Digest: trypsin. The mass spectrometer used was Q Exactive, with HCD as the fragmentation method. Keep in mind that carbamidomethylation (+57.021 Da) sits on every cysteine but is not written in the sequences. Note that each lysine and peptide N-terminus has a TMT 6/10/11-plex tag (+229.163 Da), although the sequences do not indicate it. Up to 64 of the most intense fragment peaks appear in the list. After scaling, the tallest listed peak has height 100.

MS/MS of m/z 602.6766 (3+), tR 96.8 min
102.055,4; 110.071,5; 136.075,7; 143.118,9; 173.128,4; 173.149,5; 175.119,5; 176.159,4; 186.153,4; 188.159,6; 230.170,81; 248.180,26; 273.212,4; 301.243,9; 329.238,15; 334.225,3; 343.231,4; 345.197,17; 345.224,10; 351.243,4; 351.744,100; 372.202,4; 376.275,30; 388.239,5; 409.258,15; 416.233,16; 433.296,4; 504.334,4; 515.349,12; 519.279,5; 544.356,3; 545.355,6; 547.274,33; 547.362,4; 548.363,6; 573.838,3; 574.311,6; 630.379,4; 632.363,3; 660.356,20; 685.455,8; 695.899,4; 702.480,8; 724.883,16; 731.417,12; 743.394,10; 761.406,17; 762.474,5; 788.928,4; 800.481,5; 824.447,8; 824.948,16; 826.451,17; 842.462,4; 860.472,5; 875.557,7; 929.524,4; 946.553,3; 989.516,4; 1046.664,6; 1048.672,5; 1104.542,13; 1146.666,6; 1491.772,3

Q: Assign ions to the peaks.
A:
y1 +K: 376.275
y4 +GIR: 702.480
y4++: 351.744
y5++ +D: 409.258
y6 +E: 946.553
y8 +TV: 1146.666
y8++: 573.838
y9++ +I: 630.379
y10++ +M: 695.899
y11++ +A: 731.417
b1 +D: 345.197
b2 +A: 416.233
b3 +M: 547.274
b4 +I: 660.356
b5 +T: 761.406
b6 +V: 860.472
b7 +E: 989.516
b8 +D: 1104.542
y2-NH3: 515.349
y4-NH3: 685.455
y4-NH3++: 343.231
y5-NH3: 800.481
y6-NH3: 929.524
b5-H2O: 743.394
b6-H2O: 842.462
a2: 388.239
a3: 519.279
a4: 632.363
E immonium: 102.055
tag ion: 230.170

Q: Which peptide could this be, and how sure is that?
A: {"DAMITVEDGIRK": "almost certain, 99%"}

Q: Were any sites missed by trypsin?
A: Yes, 1; the enzyme did not cut after R11.